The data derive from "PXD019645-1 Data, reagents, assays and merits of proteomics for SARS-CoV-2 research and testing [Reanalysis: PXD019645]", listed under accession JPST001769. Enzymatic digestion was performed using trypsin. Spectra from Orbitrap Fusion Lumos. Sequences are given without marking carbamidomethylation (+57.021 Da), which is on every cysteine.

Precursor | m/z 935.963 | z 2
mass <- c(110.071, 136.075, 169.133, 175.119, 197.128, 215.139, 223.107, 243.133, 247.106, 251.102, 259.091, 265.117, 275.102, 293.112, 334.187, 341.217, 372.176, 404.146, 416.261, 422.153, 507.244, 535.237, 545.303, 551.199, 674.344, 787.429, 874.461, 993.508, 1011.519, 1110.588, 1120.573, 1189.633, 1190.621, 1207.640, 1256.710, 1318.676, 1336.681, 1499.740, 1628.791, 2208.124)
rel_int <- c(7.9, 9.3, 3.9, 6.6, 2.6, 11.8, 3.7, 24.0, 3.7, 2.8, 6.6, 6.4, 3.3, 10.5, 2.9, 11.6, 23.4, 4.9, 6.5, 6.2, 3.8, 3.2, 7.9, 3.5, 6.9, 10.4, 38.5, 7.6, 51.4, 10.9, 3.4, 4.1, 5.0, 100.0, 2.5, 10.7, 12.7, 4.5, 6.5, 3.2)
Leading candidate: IEEYEPVHSLEELQR - very high
Modified residues: none
Formula: C82H127N21O29
Backbone bonds with an ion: 12 of 14
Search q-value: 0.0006
Order not shown by the fragments: I1-E2, L13-Q14
Ion assignments: 110.071 imm. H | 136.075 imm. Y | 169.133 internal-PV-CO | 175.119 y1+ | 197.128 internal-PV | 215.139 a2+ | 243.133 b2+ | 259.091 internal-EE | 265.117 internal-EY-CO | 275.102 internal-EY-H2O | 293.112 internal-EY | 334.187 internal-PVH | 372.176 b3+ | 404.146 internal-EEY-H2O | 416.261 y3+ | 422.153 internal-EEY | 507.244 a4+ | 535.237 b4+ | 545.303 y4+ | 551.199 internal-EEYE | 674.344 y5+ | 787.429 y6+ | 874.461 y7+ | 993.508 y8-H2O+ | 1011.519 y8+ | 1110.588 y9+ | 1189.633 y10-H2O+ | 1190.621 y10-NH3+ | 1207.640 y10+ | 1318.676 y11-H2O+ | 1336.681 y11+ | 1499.740 y12+ | 1628.791 y13+